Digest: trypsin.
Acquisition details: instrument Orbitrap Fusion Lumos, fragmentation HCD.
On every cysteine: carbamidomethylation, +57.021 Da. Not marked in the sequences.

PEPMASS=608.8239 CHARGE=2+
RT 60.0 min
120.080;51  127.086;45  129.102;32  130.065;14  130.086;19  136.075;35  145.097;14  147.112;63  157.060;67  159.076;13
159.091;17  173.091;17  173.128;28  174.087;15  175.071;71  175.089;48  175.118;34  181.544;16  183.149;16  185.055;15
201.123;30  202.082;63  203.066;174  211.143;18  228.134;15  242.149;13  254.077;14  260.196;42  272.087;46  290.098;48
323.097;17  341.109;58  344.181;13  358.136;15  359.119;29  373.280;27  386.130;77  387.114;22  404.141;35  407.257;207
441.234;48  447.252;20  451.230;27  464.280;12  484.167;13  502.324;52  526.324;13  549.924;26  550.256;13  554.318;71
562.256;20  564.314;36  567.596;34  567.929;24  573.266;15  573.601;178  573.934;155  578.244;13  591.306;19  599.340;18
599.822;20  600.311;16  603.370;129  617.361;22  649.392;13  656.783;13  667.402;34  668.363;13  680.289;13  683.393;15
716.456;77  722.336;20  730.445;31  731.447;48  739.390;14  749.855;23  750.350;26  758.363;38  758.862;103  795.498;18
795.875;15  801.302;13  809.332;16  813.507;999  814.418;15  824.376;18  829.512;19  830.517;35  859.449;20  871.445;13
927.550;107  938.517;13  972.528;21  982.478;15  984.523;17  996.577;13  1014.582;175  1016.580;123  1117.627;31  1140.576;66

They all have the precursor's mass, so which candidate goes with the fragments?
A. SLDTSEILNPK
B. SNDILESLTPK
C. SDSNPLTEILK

Candidate C, SDSNPLTEILK. Matches among the b and y ions: 3 for A, 2 for B and 14 for C.

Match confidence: 99%
Identified fragments: y1 = 147.112, y2 = 260.196, y3 = 373.280, y4 = 502.324, y5 = 603.370, y6 = 716.456, y7 = 813.507, y7^2 = 407.257, y8 = 927.550, y8^2 = 464.280, y9 = 1014.582, b2 = 203.066, b3 = 290.098, b4 = 404.141, y1-H2O = 129.102, y1-NH3 = 130.086, y7-H2O = 795.498, y9-H2O = 996.577, b2-H2O = 185.055, b3-H2O = 272.087, b4-H2O = 386.130, b4-NH3 = 387.114, b5-NH3 = 484.167, a2 = 175.071, p-H2O^2 = 599.822, p-NH3^2 = 600.311, internal-SN-CO = 174.087, internal-PL-CO = 183.149, internal-SN = 202.082, internal-PL = 211.143, internal-LTE = 344.181, internal-PLTE = 441.234, internal-PLTEI = 554.318, internal-PLTEIL = 667.402